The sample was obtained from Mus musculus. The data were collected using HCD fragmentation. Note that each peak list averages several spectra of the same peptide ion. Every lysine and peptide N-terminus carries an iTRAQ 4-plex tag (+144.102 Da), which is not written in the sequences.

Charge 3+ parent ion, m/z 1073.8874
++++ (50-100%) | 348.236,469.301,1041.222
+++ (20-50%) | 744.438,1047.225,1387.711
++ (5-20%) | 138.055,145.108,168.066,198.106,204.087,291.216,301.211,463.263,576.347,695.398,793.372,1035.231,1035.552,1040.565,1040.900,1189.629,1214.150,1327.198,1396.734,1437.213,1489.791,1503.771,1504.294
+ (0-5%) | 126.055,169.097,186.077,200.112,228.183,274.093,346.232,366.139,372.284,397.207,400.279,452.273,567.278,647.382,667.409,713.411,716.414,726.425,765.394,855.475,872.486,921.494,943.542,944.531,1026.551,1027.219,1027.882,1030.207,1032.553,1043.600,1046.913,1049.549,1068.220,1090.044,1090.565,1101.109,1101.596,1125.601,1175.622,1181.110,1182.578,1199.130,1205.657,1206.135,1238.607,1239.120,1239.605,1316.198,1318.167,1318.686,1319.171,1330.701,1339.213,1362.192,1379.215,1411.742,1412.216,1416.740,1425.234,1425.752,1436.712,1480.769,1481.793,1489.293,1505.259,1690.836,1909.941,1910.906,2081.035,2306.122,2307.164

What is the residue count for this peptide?
25 residues long.

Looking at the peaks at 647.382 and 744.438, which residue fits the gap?
The spacing comes out at 97.056. That corresponds to proline (P), residue mass 97.053.

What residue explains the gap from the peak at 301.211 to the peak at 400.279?
The distance between the peaks is 99.068, which fits the residue mass of valine (V), 99.068.

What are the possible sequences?
RVS(+79.97)PEPELQLRPYQMEVAQPALDGK, probability 0.99

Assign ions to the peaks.
y1 = 291.216, y2 = 348.236, y3 = 463.263, y4 = 576.347, y5 = 647.382, y6 = 744.438, y7 = 872.486, y8 = 943.542, y14 = 1690.836, y18^2+ = 1101.109, y20^2+ = 1214.150, y22^2+ = 1327.198, b1 = 301.211, b2 = 400.279, b3 = 567.278, b5 = 793.372, b11^2+ = 765.394, b19^2+ = 1238.607, b22^2+ = 1379.215, b23^2+ = 1436.712, y6-18 = 726.425, y7-17 = 855.475, y17-18^2+ = 1035.552, y22-18^2+ = 1318.167, y22-17^2+ = 1318.686, b3-98 = 469.301, b5-98 = 695.398, b7-98 = 921.494, b11-98^2+ = 716.414, b18-98^2+ = 1125.601, b19-98^2+ = 1189.629, b23-98^2+ = 1387.711, a2 = 372.284, parent-98^3+ = 1041.222, parent-17^3+ = 1068.220, PA internal = 169.097, PALD internal = 397.207, intact tag = 145.108, y8 iso1 = 944.531, y18^2+ iso1 = 1101.596, b19^2+ iso1 = 1239.120, b19^2+ iso2 = 1239.605, y22-17^2+ iso1 = 1319.171, b23^2+ iso1 = 1437.213

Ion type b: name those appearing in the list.
b1, b2, b3, b5, b11, b19, b22 and b23.

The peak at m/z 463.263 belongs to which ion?
Identity of m/z 463.263: y3 - the last 3 residues (DGK), charge 1+.

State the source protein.
Interferon-induced helicase C domain-containing protein 1 (Ifih1, Q8R5F7), residues 300 to 324.

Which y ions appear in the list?
y1, y2, y3, y4, y5, y6, y7, y8, y14, y18, y20 and y22.